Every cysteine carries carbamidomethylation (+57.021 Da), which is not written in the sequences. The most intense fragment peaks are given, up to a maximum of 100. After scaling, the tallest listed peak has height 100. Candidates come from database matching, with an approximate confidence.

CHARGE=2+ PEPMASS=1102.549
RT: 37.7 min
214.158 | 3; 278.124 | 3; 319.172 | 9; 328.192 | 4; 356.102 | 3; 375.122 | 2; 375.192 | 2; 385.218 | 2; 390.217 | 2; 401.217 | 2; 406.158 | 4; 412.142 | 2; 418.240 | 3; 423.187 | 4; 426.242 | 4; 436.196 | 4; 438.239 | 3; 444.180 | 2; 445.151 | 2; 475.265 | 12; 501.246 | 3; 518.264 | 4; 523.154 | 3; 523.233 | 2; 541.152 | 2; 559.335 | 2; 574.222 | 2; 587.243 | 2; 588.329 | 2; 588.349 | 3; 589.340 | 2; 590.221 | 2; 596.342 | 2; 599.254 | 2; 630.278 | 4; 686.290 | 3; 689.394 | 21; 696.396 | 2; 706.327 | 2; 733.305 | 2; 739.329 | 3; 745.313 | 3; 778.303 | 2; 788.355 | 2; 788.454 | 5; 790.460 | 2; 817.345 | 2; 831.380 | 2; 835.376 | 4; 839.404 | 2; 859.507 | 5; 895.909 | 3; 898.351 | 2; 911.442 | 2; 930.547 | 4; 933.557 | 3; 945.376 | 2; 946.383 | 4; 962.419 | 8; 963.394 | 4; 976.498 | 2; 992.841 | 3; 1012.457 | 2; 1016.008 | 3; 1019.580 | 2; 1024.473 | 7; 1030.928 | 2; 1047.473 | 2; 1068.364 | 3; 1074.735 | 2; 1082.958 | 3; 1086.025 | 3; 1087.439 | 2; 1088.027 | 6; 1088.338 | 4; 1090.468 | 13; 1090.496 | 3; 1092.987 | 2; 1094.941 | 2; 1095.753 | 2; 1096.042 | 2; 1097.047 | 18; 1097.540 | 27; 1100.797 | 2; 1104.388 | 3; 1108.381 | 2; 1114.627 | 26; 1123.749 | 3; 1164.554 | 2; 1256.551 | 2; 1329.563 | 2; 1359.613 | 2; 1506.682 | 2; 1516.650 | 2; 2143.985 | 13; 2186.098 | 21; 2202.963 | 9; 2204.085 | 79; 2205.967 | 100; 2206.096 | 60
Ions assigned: y3 +GSR = 319.172; y4 +V = 418.240; y5 +G = 475.265; y6 +I = 588.349; y7 +T = 689.394; y8 +V = 788.454; y9 +A = 859.507; y10 +A = 930.547; y12 +PS = 1114.627; b4 = 518.264; b8 = 962.419; b9 +Q = 1090.468; y4-NH3 = 401.217; b5-NH3 = 630.278; b6-NH3 = 745.313; b8-NH3 = 945.376; b11-H2O = 1256.551; a2 = 214.158; precursor = 2204.085
Best match: QLFEEDAEQPSAAVTIGVGSR, 0.99
Matched intensity: 32%
Bond coverage: 11 of 20
Protein's organism: Caulobacter vibrioides
Measured neutral mass: 2203.083 Da
Residues the ladder does not order: Q1-E4, E5-E8, P10-S11, G19-R21

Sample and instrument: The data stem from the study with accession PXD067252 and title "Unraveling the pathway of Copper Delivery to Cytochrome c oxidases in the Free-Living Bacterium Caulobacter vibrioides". Source species: Caulobacter vibrioides NA1000. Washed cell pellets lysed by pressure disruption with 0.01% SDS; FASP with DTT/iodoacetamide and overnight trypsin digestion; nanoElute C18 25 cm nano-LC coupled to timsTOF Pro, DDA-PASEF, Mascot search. Conditions of this sample: strain: NA1000; material: whole cells. The peptides result from digestion with trypsin. The peptides were measured on timsTOF Pro.